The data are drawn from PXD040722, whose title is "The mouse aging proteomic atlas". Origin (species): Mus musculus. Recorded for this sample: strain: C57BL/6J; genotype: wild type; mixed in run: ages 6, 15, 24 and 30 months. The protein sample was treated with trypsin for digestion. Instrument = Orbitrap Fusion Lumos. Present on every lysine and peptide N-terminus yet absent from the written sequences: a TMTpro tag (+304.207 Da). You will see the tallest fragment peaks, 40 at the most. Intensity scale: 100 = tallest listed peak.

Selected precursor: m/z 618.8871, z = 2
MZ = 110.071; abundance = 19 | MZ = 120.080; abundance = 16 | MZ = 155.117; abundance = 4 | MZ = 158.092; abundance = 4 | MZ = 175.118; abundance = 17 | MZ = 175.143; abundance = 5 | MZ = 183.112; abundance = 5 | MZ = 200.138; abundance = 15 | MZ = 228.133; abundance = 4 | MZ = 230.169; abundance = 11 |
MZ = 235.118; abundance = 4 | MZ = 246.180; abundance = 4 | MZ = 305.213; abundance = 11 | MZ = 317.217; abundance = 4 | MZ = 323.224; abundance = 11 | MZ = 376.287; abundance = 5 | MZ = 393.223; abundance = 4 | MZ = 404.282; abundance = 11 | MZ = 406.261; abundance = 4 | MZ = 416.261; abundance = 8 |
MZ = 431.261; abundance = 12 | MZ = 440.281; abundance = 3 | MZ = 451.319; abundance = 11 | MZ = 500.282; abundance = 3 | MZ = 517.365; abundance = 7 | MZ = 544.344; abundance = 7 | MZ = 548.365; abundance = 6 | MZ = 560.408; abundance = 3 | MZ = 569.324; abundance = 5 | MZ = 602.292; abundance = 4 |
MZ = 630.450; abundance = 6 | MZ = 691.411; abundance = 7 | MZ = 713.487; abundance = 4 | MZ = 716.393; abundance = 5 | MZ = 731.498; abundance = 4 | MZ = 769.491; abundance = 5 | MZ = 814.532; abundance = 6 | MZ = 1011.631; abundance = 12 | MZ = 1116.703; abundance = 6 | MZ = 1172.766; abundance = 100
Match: VLLTM[Oxidation]IAR (prob. 0.99)
PTMs: oxidation on M5 | Calculated monoisotopic mass: 1235.7596 Da | Intensity explained: 21% | Backbone bonds with an ion: 5 of 7 | Source protein: Vesicle-trafficking protein SEC22b (Sec22b, O08547) | Observed mass: 1235.760 Da | Order taken from the database: M5-A7
Fragment annotation: {"y1-NH3": 158.09, "y1": 175.12, "tag ion": 305.21, "a1": 376.29, "b1": 404.28, "b2": 517.37, "b3": 630.45, "b4-H2O": 713.49, "b4": 731.50, "y7-CH4SO": 769.49, "b5-CH4SO": 814.53}